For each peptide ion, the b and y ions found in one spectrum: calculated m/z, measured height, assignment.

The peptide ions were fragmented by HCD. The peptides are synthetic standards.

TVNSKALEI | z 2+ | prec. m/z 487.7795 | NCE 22
132.1019 22 y1
201.1234 48 b2
261.1445 4 y2
315.1663 3 b3
387.7214 2 y7²⁺
402.1983 2 b4
422.2322 9 b8²⁺
437.2556 2 y8²⁺
445.2657 2 y4
530.2933 1 b5
573.3607 3 y5
601.3304 2 b6
660.3926 9 y6
714.4145 10 b7
774.4356 100 y7
843.4570 25 b8
873.5040 2 y8

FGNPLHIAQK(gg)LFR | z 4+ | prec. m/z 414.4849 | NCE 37
175.1190 51 y1
205.0972 25 b2
218.1394 2 y3²⁺
319.1401 13 b3
322.1874 100 y2
339.2083 3 y4²⁺
416.1928 4 b4
435.2714 85 y3
445.2507 4 b11³⁺
563.8276 14 y8²⁺
666.3358 5 b6
677.4093 22 y4
779.4199 2 b7
805.4679 13 y5
850.4570 3 b8
876.5050 44 y6
989.5891 24 y7
1126.6479 8 y8

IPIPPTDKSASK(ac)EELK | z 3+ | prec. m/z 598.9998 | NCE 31
147.1128 2 y1
211.1441 16 b2
260.1969 3 y2
324.2282 3 b3
687.8592 14 y12²⁺
736.3856 100 y13²⁺
775.4196 2 y6
792.9276 6 y14²⁺
841.4540 4 y15²⁺
846.4567 1 y7
933.4888 3 y8
1061.5837 2 y9
1374.7111 2 y12

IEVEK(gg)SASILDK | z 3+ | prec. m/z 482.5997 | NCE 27
147.1128 14 y1
243.1339 100 b2
244.6576 2 y4²⁺
262.1397 29 y2
288.1736 2 y5²⁺
323.6921 1 y6²⁺
342.2024 13 b3
357.1951 5 b5²⁺
367.2082 1 y7²⁺
375.2238 39 y3
400.7111 3 b6²⁺
436.2296 3 b7²⁺
471.2449 22 b4
488.2771 35 y8²⁺
552.7984 20 y9²⁺
575.3399 64 y5
602.3326 72 y10²⁺
646.3770 29 y6
666.8539 24 y11²⁺
713.3828 3 b5
733.4091 44 y7
800.4149 2 b6
871.4520 1 b7
958.4840 2 b8
975.5469 10 y8
1104.5895 4 y9

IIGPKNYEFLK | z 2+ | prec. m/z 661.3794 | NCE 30
147.1128 18 y1
227.1754 20 b2
260.1969 8 y2
284.1969 5 b3
407.2653 7 y3
471.2582 3 y7²⁺
519.7845 46 y8²⁺
536.3079 5 y4
548.2953 100 y9²⁺
604.8373 30 y10²⁺
623.3875 1 b6
699.3712 15 y5
941.5091 6 y7
1038.5619 14 y8
1062.5619 4 b9
1095.5834 89 y9
1175.6459 1 b10
1208.6674 4 y10

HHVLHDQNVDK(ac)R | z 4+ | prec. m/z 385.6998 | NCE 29
138.0662 1 b2²⁺
175.1190 15 y1
244.1424 2 b4²⁺
247.1260 3 b6³⁺
275.1251 25 b2
280.1635 2 y4²⁺
289.8122 2 b7³⁺
312.6719 6 b5²⁺
345.2245 69 y2
370.1854 35 b6²⁺
374.1935 10 b3
434.2146 35 b7²⁺
460.2514 100 y3
487.2776 12 b4
491.2361 44 b8²⁺
559.3198 5 y4
624.3365 5 b5
739.3634 10 b6

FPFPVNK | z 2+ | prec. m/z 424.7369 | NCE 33
147.1128 14 y1
229.1421 4 y4²⁺
245.1284 39 b2
261.1557 38 y2
302.6763 1 y5²⁺
351.2027 26 y6²⁺
360.2242 7 y3
392.1969 3 b3
457.2769 100 y4
489.2496 1 b4
588.3181 2 b5
604.3453 32 y5
701.3981 10 y6

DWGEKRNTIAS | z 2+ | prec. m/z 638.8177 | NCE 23
177.0870 3 y2
302.1135 12 b2
359.1350 3 b3
459.7538 1 y8²⁺
488.1776 4 b4
488.2645 16 y9²⁺
494.2358 4 b8²⁺
550.7778 44 b9²⁺
581.3042 100 y10²⁺
586.2964 51 b10²⁺
661.3628 4 y6
789.4577 6 y7
975.5218 7 y9

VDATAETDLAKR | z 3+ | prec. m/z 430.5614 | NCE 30
175.1190 27 y1
215.1026 79 b2
244.1712 6 y4²⁺
286.1397 10 b3
303.2139 11 y2
352.2085 14 y6²⁺
374.2510 35 y3
416.7298 27 y7²⁺
452.2484 73 y8²⁺
487.3351 35 y4
502.7722 78 y9²⁺
538.2908 56 y10²⁺
595.8042 51 y11²⁺
602.3621 48 y5
703.4097 100 y6
832.4523 98 y7
903.4894 79 y8
1004.5371 16 y9